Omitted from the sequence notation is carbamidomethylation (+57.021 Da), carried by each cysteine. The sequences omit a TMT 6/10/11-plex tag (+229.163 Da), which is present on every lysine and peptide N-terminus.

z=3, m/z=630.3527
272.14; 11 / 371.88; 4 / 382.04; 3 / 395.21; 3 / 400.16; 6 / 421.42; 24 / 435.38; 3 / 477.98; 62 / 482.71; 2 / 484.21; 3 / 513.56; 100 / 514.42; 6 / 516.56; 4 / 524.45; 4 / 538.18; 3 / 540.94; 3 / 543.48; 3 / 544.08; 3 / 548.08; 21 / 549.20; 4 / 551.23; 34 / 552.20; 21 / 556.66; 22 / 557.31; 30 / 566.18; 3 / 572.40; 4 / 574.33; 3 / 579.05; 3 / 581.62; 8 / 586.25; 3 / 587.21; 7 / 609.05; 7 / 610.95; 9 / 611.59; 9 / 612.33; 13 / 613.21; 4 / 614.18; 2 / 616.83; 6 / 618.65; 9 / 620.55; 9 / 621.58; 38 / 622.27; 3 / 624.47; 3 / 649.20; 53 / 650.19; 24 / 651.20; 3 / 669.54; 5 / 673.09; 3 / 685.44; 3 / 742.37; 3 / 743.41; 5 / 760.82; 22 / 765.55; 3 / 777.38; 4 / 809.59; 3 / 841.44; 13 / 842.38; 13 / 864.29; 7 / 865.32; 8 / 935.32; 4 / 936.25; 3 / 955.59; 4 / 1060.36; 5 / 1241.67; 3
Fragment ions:
272.14,y2
552.20,y4
649.20,y5
777.38,y6
864.29,y7
935.32,y8
574.33,y10++
742.37,b6
841.44,b7
421.42,b7++
477.98,b8++
513.56,b9++
557.31,b10++
551.23,y5-H3PO4
760.82,b14-H3PO4++
612.33,b11-H2O++ or b11-NH3++
650.19,y5 13C
936.25,y8 13C
Possible sequences:
1. TGVLAAVLASQPS[Phospho]IPR, 99%
Mods: phosphorylation on S13
Monoisotopic mass: 1888.0386 Da
Precursor mass error: -1.2 ppm
Cleavages seen: 8 of 15
Source protein: RalBP1-associated Eps domain-containing protein 1 (REPS1, Q96D71)

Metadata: This one is from Homo sapiens. The sample: material: liver biopsy; clinical group: chronic hepatitis C virus infection; treatment: before and after direct-acting antiviral therapy mixed in TMT plex. The instrument in this experiment was Orbitrap Fusion. Fragment tolerance: 0.5 m/z.